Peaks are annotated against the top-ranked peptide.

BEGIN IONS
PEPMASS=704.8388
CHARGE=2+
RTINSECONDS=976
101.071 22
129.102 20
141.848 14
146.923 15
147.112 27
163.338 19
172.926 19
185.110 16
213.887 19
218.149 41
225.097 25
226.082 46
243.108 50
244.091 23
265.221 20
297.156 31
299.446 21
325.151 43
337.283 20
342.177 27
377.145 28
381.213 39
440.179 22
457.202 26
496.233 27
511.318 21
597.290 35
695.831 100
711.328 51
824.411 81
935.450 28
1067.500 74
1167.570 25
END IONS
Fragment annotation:
147.112,y(1)
218.149,y(2)
381.213,y(3)
496.233,y(4)
597.290,y(5)
711.328,y(6)
824.411,y(7)
1067.500,y(9)
243.108,b(2)
342.177,b(3)
457.202,b(4)
129.102,y(1)-H2O
935.450,y(8)-NH3
225.097,b(2)-H2O
226.082,b(2)-NH3
325.151,b(3)-NH3
440.179,b(4)-NH3
101.071,a(1)
695.831,precursor-H2O++
244.091,int(DQ)
Match: QNVDQLNTDYAK - confident
Molecular formula: C59H93N17O23
Explained intensity: 75%
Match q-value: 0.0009
Order not fixed by the main ion series: Q1-N2

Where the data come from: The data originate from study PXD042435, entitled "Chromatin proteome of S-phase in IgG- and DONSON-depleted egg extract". Sample: Xenopus laevis. Sample conditions: material: egg extract replicating chromatin; fraction: band 06. The digest was prepared with trypsin. Measured on Orbitrap Fusion Lumos.